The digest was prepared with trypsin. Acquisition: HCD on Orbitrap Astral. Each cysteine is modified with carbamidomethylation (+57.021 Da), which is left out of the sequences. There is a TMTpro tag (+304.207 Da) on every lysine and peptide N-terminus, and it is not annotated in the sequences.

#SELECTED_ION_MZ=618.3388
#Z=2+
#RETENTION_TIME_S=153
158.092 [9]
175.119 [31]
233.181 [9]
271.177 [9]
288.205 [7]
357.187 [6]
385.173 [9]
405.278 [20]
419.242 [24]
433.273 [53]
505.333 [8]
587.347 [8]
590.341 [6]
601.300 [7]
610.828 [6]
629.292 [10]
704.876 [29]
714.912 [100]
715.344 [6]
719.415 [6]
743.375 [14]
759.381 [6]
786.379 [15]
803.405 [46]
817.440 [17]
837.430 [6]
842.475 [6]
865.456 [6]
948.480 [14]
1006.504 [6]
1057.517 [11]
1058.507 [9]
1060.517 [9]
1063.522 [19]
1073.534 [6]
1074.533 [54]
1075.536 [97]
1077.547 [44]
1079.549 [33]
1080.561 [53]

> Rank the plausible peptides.
* QPGTEMLR: 0.98

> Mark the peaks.
175.119 [y(1)] | 288.205 [y(2)] | 419.242 [y(3)] | 803.405 [y(7)] | 433.273 [b(1)] | 587.347 [b(3)] | 817.440 [b(5)] | 948.480 [b(6)] | 158.092 [y(1)-NH3] | 271.177 [y(2)-NH3] | 786.379 [y(7)-NH3] | 405.278 [a(1)] | 385.173 [int(PGTE)] | 629.292 [int(PGTEML)]

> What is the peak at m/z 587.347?
That's b(3) at m/z 587.347, in other words the first 3 residues (QPG), charge 1+.